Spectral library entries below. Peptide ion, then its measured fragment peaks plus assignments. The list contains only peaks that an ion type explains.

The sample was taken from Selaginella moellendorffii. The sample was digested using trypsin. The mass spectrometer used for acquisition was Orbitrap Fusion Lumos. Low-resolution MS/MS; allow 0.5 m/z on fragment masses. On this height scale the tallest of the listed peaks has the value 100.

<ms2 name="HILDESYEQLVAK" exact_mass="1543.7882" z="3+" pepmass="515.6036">
<mz>218.22 317.34 344.40 348.56 420.92 425.98 429.76 430.51 469.52 494.55 509.85 558.50 608.46 615.10 664.64 687.56 688.57 695.53 696.40 700.11 850.70 851.76 858.61 859.66</mz>
<intensity>16 10 8 8 37 33 11 14 10 29 11 28 17 47 100 52 30 34 16 67 12 8 13 8</intensity>
<assignment>"y2" "y3" "y6++" "b6++" "b7-H2O++" "y7++" "b7++" "y4" "y8++" "b8++" "parent-H2O+++" "y5 or b9++" "b5" "b10++" "b11++" "y6" "y6 iso1" "b6" "b6 iso1" "b12++" "y7" "y7 iso1" "b7" "b7 iso1"</assignment>
</ms2>
Confidence in the match: 0.99

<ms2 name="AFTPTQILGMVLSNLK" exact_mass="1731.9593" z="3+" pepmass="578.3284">
<mz>337.37 374.35 375.28 428.04 431.48 461.34 462.29 522.14 530.99 571.58 628.16 636.88 671.50 673.54 674.62 680.67 707.68 728.62 758.38 794.09 804.58 861.70 862.77 872.72</mz>
<intensity>10 52 14 41 14 100 16 50 14 13 87 32 43 42 12 40 39 20 84 16 13 50 26 10</intensity>
<assignment>"y6++" "y3" "y3 iso1" "b8-H2O++" "y8++" "y4" "y4 iso1" "b10-H2O++" "b10++" "b11-H2O++" "b12-H2O++" "b12++" "b13-H2O++" "y6" "y6 iso1" "b13++" "y13++" "b14-H2O++" "y14++" "b15++" "y7" "y8" "y8 iso1" "b8"</assignment>
</ms2>
Confidence in the match: 0.98